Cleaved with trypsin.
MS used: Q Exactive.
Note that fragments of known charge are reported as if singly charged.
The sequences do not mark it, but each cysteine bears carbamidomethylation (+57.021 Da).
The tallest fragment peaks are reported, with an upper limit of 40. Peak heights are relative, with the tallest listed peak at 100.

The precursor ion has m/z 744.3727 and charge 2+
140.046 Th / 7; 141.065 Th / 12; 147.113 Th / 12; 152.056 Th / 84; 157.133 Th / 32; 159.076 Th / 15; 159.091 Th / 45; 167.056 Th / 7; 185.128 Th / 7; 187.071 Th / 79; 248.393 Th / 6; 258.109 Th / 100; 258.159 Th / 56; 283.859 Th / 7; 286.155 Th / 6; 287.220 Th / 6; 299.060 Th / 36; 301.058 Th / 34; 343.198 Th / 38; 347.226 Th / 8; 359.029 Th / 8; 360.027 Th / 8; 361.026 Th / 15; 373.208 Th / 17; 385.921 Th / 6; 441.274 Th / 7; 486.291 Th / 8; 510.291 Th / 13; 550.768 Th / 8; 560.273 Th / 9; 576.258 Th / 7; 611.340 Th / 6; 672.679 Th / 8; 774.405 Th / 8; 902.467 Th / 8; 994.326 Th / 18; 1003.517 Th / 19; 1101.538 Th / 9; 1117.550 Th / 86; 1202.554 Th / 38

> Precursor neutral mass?
Neutral mass = 2 × (m/z − 1.00728) = 1486.731 Da.

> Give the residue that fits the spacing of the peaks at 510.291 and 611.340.
It works out to 101.049, which fits threonine (T) (residue mass 101.048).

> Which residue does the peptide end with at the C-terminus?
K (lysine).

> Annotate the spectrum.
y1 147.113, y3 347.226, y4 510.291, y5 611.340, y6 774.405, y7 902.467, y8 1003.517, y9 1117.550, b2 187.071, b3 258.109, y9-NH3^2 550.768, a2 159.076, int AI-CO 157.133, int AI 185.128

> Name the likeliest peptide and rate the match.
GEAINTQYTYTVK
Estimated probability: 99%